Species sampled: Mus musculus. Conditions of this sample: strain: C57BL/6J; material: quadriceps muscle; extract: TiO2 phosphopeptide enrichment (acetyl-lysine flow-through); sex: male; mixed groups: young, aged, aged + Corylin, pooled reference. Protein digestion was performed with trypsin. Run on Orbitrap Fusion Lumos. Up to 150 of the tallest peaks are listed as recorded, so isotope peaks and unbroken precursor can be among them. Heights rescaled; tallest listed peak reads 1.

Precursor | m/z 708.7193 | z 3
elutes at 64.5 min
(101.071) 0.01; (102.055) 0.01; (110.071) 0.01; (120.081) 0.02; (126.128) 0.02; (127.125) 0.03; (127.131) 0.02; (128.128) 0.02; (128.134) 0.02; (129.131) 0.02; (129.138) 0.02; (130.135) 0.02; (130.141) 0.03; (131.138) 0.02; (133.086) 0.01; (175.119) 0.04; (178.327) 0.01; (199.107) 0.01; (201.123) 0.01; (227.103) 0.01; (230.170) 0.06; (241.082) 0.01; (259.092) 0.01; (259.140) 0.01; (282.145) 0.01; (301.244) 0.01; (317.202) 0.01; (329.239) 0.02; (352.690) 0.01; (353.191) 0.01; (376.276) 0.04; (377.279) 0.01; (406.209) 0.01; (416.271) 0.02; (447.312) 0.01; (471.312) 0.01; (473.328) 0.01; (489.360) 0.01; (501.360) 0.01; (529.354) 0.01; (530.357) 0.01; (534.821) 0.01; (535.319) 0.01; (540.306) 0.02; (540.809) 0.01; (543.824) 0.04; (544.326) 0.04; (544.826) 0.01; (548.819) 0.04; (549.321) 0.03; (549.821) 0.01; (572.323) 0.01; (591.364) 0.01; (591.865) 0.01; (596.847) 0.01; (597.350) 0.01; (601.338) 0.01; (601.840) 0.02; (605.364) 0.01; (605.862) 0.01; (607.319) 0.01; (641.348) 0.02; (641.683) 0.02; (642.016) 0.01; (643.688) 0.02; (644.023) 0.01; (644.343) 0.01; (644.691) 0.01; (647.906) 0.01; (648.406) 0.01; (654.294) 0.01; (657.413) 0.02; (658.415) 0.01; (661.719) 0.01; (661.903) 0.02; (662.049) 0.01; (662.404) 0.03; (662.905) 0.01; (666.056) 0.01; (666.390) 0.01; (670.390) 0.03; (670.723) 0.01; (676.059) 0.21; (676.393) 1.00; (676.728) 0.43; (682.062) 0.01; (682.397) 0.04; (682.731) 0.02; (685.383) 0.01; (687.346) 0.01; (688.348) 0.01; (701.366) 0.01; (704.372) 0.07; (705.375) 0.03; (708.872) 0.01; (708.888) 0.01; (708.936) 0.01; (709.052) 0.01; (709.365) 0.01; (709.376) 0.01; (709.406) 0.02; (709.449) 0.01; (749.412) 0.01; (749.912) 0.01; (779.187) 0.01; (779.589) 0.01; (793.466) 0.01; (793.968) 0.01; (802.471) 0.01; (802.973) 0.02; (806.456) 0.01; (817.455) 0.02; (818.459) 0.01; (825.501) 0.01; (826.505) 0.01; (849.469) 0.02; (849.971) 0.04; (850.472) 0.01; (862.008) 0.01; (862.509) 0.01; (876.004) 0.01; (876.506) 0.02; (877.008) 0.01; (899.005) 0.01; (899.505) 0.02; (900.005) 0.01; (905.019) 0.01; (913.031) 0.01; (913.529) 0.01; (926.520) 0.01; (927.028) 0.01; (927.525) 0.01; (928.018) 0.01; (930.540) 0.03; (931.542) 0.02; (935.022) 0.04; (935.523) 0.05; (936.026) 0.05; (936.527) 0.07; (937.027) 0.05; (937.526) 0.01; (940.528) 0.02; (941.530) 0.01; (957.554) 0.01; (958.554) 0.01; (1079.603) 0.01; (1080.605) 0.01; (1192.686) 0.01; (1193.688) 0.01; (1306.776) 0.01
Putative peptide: (tmt)-VSIQVS(ph)DRIIPPSFTR (99%)
Modified residues: a TMT 6/10/11-plex tag on the N-terminus and phosphorylation on S6
Theoretical neutral mass: 2123.1343 Da
Error: +0.8 ppm
Matched intensity: 33%
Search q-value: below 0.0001
Source protein: Titin (Ttn, A2ASS6)
Taxon: Mus musculus
Observed mass: 2123.136 Da
Order not shown by the fragments: V5-S6, P12-T15
Fragment matches: 175.119 (y1) | 607.319 (y5) | 704.372 (y6) | 352.690 (y6²⁺) | 817.455 (y7) | 930.540 (y8) | 543.824 (y9²⁺) | 601.338 (y10²⁺) | 329.239 (b1) | 416.271 (b2) | 529.354 (b3) | 657.413 (b4) | 259.140 (y2-NH3) | 406.209 (y3-NH3) | 687.346 (y6-NH3) | 534.821 (y9-H2O²⁺) | 685.383 (y12-H3PO4²⁺) | 749.412 (y13-H3PO4²⁺) | 849.469 (y15-H3PO4²⁺) | 825.501 (b6-H3PO4) | 940.528 (b7-H3PO4) | 548.819 (b8-H3PO4²⁺) | 605.364 (b9-H3PO4²⁺) | 661.903 (b10-H3PO4²⁺) | 802.471 (b13-H3PO4²⁺) | 876.004 (b14-H3PO4²⁺) | 301.244 (a1) | 501.360 (a3) | 676.059 (parent-H3PO4³⁺) | 282.145 (internal PPS) | 101.071 (Imm-Q) | 120.081 (Imm-F) | 230.170 (cleaved tag) | 126.128 (reporter) | 127.125 (reporter) | 127.131 (reporter) | 128.128 (reporter) | 128.134 (reporter) | 129.131 (reporter) | 129.138 (reporter) | 130.135 (reporter) | 130.141 (reporter) | 131.138 (reporter) | 353.191 (y6²⁺ isotope) | 530.357 (b3 isotope) | 535.319 (y9-H2O²⁺ isotope) | 544.326 (y9²⁺ isotope) | 544.826 (y9²⁺ 2nd isotope) | 549.321 (b8-H3PO4²⁺ isotope) | 549.821 (b8-H3PO4²⁺ 2nd isotope) | 605.862 (b9-H3PO4²⁺ isotope) | 658.415 (b4 isotope) | 662.404 (b10-H3PO4²⁺ isotope) | 662.905 (b10-H3PO4²⁺ 2nd isotope) | 688.348 (y6-NH3 isotope) | 705.375 (y6 isotope) | 749.912 (y13-H3PO4²⁺ isotope) | 818.459 (y7 isotope) | 931.542 (y8 isotope) | 941.530 (b7-H3PO4 isotope)